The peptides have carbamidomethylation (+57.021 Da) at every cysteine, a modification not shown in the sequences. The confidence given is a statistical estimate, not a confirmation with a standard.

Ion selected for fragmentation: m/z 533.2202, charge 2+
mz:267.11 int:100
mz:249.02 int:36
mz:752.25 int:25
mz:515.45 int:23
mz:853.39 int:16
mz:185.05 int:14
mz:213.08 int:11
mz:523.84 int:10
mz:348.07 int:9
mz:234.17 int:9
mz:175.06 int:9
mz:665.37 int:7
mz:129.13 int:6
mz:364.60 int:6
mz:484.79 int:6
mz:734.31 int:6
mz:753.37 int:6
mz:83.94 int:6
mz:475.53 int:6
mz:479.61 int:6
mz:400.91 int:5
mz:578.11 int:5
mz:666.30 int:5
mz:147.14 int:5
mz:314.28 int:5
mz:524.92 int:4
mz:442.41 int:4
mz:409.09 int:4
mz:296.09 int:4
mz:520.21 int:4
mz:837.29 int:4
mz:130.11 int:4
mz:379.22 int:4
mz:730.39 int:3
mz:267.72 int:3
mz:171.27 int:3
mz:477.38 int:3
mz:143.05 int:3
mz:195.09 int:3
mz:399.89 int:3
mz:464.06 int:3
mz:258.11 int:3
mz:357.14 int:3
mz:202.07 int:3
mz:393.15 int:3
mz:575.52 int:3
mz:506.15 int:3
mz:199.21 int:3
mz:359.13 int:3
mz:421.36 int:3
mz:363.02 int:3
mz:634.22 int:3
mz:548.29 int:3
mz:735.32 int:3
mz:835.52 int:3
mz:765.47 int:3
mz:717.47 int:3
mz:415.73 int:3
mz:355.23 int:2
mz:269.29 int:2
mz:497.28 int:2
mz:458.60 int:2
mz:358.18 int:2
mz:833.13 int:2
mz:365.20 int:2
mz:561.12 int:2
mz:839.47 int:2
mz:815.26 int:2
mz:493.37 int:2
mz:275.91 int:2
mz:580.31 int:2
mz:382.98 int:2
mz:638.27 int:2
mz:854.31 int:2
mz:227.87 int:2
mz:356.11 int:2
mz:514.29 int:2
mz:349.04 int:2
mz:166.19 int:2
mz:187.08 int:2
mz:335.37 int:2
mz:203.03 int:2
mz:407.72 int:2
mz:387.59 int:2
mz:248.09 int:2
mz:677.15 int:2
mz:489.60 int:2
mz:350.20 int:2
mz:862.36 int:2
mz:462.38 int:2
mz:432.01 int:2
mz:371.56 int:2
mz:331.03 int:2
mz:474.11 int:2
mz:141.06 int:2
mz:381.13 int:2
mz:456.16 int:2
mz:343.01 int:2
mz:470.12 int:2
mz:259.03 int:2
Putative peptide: DPTSSNDDSK (very strong)
Modifications: none; Formula: C40H64N12O22; Mass error: +0.0 ppm; Intensity explained: 23%; Bonds covered: 5 of 9; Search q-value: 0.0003; Protein match: CCR4-NOT transcription complex subunit 2 (CNOT2, Q9NZN8); Position in protein: 290-299; Species: Homo sapiens; Observed mass: 1064.426 Da; Stretches of unproven order: D1-P2, S5-D8
Fragment assignments: 147.14 (y1), 234.17 (y2), 665.37 (y6), 752.25 (y7), 853.39 (y8), 213.08 (b2), 314.28 (b3), 129.13 (y1-H2O), 734.31 (y7-H2O), 195.09 (b2-H2O), 296.09 (b3-H2O), 815.26 (b8-NH3), 185.05 (a2), 753.37 (y7 isotope), 854.31 (y8 isotope)

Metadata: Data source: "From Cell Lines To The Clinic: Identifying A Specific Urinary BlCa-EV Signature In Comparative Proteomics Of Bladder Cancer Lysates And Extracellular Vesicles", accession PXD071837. Sampled organism(s): Homo sapiens. Cleaved with trypsin. Acquisition details: instrument Orbitrap Eclipse, fragmentation HCD. Fragments were measured at unit resolution, so match them within 0.5 m/z.